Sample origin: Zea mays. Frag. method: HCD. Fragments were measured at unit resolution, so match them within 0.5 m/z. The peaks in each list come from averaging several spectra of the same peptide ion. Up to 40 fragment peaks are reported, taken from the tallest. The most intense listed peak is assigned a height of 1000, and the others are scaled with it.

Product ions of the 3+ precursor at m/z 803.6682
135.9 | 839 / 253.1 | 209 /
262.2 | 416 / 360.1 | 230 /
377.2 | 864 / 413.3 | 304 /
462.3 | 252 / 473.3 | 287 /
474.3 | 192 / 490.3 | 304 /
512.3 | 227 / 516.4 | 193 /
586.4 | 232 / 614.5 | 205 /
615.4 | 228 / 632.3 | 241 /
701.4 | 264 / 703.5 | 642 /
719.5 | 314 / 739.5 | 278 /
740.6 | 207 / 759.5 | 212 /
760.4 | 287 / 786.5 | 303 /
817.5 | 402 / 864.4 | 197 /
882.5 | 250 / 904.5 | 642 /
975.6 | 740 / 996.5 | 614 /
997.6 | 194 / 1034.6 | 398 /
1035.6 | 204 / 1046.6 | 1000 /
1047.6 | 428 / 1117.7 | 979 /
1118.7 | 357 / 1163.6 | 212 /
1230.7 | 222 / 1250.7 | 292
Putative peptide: HDESYSYNYSESGNTYVHEK
P(correct): 99%
Alternative assignments: none
Modified residues: none
Elemental formula: C104H141N27O40
Theoretical neutral mass: 2407.9829 Da
Intensity explained: 34%
Bond coverage: 12 of 19
What each peak is:
m/z 253.1: b2
m/z 360.1: b6²⁺
m/z 413.3: y3
m/z 512.3: y4
m/z 632.3: b5
m/z 701.4: b6-H2O
m/z 719.5: b6
m/z 759.5: y6-NH3
m/z 760.4: b13²⁺
m/z 817.5: b14²⁺
m/z 864.4: b7-H2O
m/z 882.5: b7
m/z 996.5: b8
m/z 997.6: b8 iso1
m/z 1034.6: y9
m/z 1035.6: y9 iso1
m/z 1163.6: y10
m/z 1250.7: y11